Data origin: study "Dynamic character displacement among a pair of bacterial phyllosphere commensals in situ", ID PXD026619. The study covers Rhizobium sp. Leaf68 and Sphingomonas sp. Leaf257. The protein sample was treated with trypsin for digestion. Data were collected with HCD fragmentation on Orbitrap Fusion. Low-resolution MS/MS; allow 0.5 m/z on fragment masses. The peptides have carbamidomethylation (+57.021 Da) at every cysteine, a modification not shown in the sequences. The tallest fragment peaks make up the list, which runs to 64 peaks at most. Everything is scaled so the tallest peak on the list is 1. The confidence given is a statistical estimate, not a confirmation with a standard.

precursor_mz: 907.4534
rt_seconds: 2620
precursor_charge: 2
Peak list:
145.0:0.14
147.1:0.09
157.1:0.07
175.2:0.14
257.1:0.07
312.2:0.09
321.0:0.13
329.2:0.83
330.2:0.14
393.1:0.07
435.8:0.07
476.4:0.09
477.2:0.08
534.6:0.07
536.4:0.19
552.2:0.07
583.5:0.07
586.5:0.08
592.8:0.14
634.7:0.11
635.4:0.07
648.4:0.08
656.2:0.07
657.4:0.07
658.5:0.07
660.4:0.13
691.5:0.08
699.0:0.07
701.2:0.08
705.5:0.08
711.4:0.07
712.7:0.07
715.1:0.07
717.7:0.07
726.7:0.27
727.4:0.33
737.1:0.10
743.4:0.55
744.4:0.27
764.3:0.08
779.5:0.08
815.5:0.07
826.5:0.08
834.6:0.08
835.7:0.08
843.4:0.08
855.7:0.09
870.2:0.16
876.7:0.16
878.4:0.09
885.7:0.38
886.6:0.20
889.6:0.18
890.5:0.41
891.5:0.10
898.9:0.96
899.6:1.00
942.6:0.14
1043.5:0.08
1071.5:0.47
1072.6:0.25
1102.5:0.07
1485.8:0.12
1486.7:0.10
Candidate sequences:
1. RGDGTIGWVEPQRGGTAG: very high
Elemental formula: C76H120N26O26; Theoretical neutral mass: 1812.8867 Da; Share of listed intensity explained: 44%; Backbone bonds with an ion: 8 of 17; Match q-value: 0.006; Order taken from the database: R1-D3, T5-G7, P11-T16
Labelled peaks:
ion	m/z
y2	147.1
b3-NH3	312.2
b3	329.2
b10^2	536.4
b7	657.4
y14^2	715.1
y8	743.4
y8 isotope	744.4
a8	815.5
b8-NH3	826.5
b16^2	834.6
b8	843.4
b17^2	870.2
prec-H2O^2	898.9
b9	942.6
a10	1043.5
b10	1071.5
b10 isotope	1072.6
y15	1485.8
y15 isotope	1486.7